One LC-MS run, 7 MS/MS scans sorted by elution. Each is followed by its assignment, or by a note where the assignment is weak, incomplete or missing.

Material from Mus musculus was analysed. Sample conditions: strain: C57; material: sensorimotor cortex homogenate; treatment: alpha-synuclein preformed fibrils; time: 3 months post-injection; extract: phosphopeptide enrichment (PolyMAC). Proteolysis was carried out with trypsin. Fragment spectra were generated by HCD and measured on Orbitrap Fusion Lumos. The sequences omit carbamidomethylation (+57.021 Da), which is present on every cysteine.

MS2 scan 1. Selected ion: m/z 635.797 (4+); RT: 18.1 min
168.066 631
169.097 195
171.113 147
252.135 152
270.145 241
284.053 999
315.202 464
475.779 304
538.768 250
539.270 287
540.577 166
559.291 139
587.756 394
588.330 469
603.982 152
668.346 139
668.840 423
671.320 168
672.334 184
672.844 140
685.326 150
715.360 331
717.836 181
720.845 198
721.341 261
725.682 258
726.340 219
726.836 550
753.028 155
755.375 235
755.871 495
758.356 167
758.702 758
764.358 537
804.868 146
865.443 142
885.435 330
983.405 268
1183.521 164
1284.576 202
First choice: no peptide assigned

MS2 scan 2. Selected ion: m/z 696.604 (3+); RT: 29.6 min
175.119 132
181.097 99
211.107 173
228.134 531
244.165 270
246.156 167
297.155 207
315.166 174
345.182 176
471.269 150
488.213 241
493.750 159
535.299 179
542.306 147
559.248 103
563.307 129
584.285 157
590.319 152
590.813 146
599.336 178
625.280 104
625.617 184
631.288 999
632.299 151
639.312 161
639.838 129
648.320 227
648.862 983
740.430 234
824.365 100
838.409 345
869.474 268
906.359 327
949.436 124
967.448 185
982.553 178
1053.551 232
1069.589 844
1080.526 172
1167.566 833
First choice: RDTDAYS[Phospho]DLS[Phospho]DGEKEAR
Assignment confidence: probable
Close rivals: none found
Elemental formula: C77H124N24O40P2; Bonds covered: 5 of 16; Species: Mus musculus
Assigned peaks:
  906.359 b8-H3PO4
  488.213 b4
  345.182 y6(2+)
  246.156 y2
  493.750 y9-H3PO4(2+)
  175.119 y1
  559.248 b5

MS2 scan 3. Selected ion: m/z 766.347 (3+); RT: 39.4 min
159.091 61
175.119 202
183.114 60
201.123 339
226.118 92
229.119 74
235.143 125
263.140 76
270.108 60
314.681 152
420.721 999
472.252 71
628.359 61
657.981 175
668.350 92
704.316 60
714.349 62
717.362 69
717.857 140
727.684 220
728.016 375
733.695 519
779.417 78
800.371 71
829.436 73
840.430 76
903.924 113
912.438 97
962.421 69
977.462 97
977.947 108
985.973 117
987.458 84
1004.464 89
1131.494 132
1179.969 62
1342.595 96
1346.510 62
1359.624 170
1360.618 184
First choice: EVFGETLNES[Phospho]RDPDRAPER
Assignment confidence: likely
Close rivals: EVFGET[Phospho]LNESRDPDRAPER - unlikely
Species: Mus musculus
Assigned peaks (first sequence):
  420.721 y7(2+)
  733.695 prec-H3PO4(3+)
  201.123 a2
  175.119 y1
  1360.618 b12-H3PO4 iso1
  1359.624 b12-H3PO4
  314.681 y5(2+)
  985.973 y17-H3PO4(2+)
  912.438 y16-H3PO4(2+)
  840.430 y7
  229.119 b2
  472.252 y4
  628.359 y5
  704.316 y11(2+)

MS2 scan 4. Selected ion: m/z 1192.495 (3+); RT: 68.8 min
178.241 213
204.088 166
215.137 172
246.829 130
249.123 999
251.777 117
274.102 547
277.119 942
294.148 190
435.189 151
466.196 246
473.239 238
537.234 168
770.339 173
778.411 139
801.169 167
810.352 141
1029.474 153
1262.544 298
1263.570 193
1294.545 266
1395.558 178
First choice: EFITGDVEPTDAESAWHS[Phospho]ENEEEDKLAGDM[Oxidation]K
Assignment confidence: unlikely
Close rivals: EFITGDVEPTDAES[Phospho]AWHSENEEEDKLAGDM[Oxidation]K - unlikely; EFITGDVEPT[Phospho]DAESAWHSENEEEDKLAGDM[Oxidation]K - unlikely; EFIT[Phospho]GDVEPTDAESAWHSENEEEDKLAGDM[Oxidation]K - unlikely
Assigned peaks (first sequence):
  249.123 a2
  277.119 b2
  274.102 TGD internal
  1262.544 y11-H2O
  466.196 y4
  473.239 b4-H2O
  294.148 y2
  537.234 y5
  778.411 y7

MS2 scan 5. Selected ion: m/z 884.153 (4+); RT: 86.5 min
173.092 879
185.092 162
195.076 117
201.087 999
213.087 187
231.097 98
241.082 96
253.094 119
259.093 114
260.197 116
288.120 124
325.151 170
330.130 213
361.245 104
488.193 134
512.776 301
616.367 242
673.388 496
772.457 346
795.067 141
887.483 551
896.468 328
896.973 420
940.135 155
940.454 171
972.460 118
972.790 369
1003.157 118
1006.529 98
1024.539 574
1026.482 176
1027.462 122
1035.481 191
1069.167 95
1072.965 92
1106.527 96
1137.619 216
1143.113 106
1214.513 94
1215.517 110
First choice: AEETGMSSEDDGLPRS[Phospho]PPEMSLLHDVGPGTTIK
Assignment confidence: possible
Close rivals: AEETGMSS[Phospho]EDDGLPRSPPEMSLLHDVGPGTTIK - unlikely; AEETGMS[Phospho]SEDDGLPRSPPEMSLLHDVGPGTTIK - unlikely
Species: Mus musculus
Assigned peaks (first sequence):
  201.087 b2
  173.092 a2
  1024.539 y10
  887.483 y9
  673.388 y7
  896.973 y17(2+) iso1
  972.790 y27(3+) iso1
  772.457 y8
  896.468 y17(2+)
  512.776 y10(2+)
  616.367 y6
  1137.619 y11
  330.130 b3
  213.087 ET-H2O internal
  288.120 ETG internal
  253.094 HD internal
  972.460 y27(3+)
  260.197 y2
  259.093 EE internal
  361.245 y3
  231.097 ET internal
  1006.529 y10-H2O
  241.082 EE-H2O internal

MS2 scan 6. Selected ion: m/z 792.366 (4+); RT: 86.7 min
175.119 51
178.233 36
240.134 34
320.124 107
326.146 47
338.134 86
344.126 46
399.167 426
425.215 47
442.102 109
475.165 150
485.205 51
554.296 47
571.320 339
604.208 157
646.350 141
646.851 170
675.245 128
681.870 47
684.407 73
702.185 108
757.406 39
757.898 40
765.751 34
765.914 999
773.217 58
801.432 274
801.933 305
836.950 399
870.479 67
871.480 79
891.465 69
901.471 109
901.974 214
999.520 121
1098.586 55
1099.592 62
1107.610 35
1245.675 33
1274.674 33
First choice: EVDEQM[Oxidation]LS[Phospho]VQSKNSSYFVEWIPNNVK
Assignment confidence: unlikely
Close rivals: EVDEQM[Oxidation]LSVQS[Phospho]KNSSYFVEWIPNNVK - unlikely; EVDEQM[Oxidation]LSVQSKNS[Phospho]SYFVEWIPNNVK - unlikely; EVDEQM[Oxidation]LSVQSKNSSY[Phospho]FVEWIPNNVK - unlikely
Assigned peaks (first sequence):
  571.320 y5
  999.520 y8
  684.407 y6
  870.479 y7
  1099.592 y9 iso1
  1098.586 y9
  554.296 y5-NH3
  1245.675 y10

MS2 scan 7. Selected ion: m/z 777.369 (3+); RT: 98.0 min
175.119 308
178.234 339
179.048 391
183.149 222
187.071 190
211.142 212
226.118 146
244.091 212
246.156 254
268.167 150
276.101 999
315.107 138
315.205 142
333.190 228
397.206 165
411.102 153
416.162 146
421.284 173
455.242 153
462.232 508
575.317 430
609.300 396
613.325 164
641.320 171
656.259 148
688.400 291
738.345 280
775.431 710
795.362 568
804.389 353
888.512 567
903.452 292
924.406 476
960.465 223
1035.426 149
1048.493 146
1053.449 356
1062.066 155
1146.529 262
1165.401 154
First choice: QS[Phospho]SGEKLMDGSEILSLLESAR
Assignment confidence: unlikely
Close rivals: QSS[Phospho]GEKLMDGSEILSLLESAR - unlikely; QSSGEKLMDGS[Phospho]EILSLLESAR - unlikely
Species: Mus musculus
Assigned peaks (first sequence):
  775.431 y7
  888.512 y8
  462.232 y4
  575.317 y5
  175.119 y1
  688.400 y6
  246.156 y2
  333.190 y3
  656.259 b12-H2O(2+)
Likely interfering peptide: AFVHWYVGEGMEEGEFSEAR [z=3] - b4 455.242, y5 609.300, b5 641.320, y6 738.345, y7 795.362, b6 804.389, b7 903.452, y8 924.406, y9 1053.449